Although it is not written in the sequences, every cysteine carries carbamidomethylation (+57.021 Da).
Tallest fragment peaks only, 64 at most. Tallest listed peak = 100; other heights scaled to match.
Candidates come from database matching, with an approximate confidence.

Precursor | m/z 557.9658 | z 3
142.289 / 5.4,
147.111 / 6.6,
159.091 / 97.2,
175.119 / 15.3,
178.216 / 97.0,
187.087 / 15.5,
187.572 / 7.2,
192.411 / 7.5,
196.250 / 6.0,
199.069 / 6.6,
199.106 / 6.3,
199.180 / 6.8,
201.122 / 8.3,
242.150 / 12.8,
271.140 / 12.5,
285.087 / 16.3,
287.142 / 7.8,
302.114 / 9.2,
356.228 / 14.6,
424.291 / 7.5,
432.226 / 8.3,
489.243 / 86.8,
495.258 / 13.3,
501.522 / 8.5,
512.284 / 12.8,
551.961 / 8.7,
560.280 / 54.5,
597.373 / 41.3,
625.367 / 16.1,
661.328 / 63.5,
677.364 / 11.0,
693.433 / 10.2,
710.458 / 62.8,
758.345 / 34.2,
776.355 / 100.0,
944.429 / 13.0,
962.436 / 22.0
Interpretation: IK[+114.0429]LQIWDTAGQER 0.80; IK[+114.0429]LQLWDTAGQER 0.10; IK[+114.0429]IQLWDTAGQER 0.05
Leucine and isoleucine cannot be told apart here.
Observed mass: 1670.876 Da
Assigned peaks (best match):
ion	m/z
W immonium	159.091
y1	175.119
internal-LQ	242.150
internal-WD	302.114
b2	356.228
y3	432.226
y4	489.243
parent-H2O+++	551.961
y5	560.280
b4	597.373
y6	661.328
b5-NH3	693.433
b5	710.458
y7-H2O	758.345
y7	776.355
y8-H2O	944.429
y8	962.436

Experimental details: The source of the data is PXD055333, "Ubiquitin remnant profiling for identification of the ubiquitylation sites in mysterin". Sample origin: Homo sapiens. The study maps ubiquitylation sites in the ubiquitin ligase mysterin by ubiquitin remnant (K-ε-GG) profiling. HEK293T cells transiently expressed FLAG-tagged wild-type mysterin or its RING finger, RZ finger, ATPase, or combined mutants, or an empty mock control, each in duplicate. Experimental condition: strain: HEK293T; material: cells; genotype: mysterin RZ finger mutant (H4509A) overexpression; extract: K-ε-GG ubiquitin remnant peptide enrichment. The proteins underwent trypsin digestion. The peptide ions were fragmented by HCD; the mass spectrometer was Orbitrap Fusion Lumos.